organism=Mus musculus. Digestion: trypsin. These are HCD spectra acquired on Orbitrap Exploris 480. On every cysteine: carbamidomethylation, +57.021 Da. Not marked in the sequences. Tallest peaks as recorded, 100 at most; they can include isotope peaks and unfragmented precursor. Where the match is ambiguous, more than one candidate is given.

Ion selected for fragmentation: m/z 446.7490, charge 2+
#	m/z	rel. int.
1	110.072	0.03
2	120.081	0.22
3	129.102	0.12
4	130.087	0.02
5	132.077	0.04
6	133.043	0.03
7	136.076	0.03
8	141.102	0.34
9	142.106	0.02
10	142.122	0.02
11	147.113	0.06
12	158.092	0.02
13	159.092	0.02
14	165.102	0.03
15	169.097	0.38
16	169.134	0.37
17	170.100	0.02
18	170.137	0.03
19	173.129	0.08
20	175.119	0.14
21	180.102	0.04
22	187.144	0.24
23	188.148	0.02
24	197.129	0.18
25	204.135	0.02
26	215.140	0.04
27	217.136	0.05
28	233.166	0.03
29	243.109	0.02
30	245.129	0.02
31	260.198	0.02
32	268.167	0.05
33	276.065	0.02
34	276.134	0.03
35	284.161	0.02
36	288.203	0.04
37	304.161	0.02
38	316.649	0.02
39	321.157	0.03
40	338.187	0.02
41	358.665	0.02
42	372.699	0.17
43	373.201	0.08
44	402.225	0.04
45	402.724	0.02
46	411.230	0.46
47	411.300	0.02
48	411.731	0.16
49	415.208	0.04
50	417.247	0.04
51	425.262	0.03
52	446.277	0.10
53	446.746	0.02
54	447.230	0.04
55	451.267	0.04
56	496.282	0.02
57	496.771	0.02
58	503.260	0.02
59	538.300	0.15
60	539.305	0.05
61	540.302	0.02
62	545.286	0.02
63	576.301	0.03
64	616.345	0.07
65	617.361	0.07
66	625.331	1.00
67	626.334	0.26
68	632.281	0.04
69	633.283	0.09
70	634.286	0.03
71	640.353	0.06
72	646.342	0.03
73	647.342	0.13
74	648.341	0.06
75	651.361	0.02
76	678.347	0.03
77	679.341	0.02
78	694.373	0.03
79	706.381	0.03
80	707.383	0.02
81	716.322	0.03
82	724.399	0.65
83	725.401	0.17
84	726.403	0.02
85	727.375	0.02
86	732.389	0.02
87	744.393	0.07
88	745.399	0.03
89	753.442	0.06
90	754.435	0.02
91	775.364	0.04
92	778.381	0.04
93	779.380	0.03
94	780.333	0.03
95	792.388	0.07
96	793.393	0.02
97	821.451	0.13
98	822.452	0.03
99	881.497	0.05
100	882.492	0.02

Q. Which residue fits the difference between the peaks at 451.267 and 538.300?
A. Delta = 87.033; match: serine (S) (residue mass 87.032).

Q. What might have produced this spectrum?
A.
1) APVSSLYR	secure

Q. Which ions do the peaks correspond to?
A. 136.076 [imm. Y] | 141.102 [a2] | 142.106 [a2 iso1] | 158.092 [y1-NH3] | 169.097 [b2] | 169.134 [PV-CO internal] | 170.100 [b2 iso1] | 170.137 [PV-CO internal iso1] | 175.119 [y1] | 197.129 [PV internal] | 268.167 [b3] | 284.161 [PVS internal] | 304.161 [y5-H2O++] | 321.157 [y2-NH3] | 338.187 [y2] | 402.225 [y7-H2O++] | 402.724 [y7-H2O++ iso1] | 411.230 [y7++] | 411.731 [y7++ iso1] | 446.746 [prec++] | 451.267 [y3] | 538.300 [y4] | 625.331 [y5] | 626.334 [y5 iso1] | 647.342 [PVSSLY internal] | 648.341 [PVSSLY internal iso1] | 724.399 [y6] | 725.401 [y6 iso1] | 726.403 [y6 iso2] | 821.451 [y7] | 822.452 [y7 iso1]
Probable second peptide in the scan: TLNQQLTNHIR/3 at m/z 446.58, with 215.140 [b2] | 288.203 [y2] | 425.262 [y3] | 539.305 [y4] | 640.353 [y5] | 753.442 [y6] | 881.497 [y7]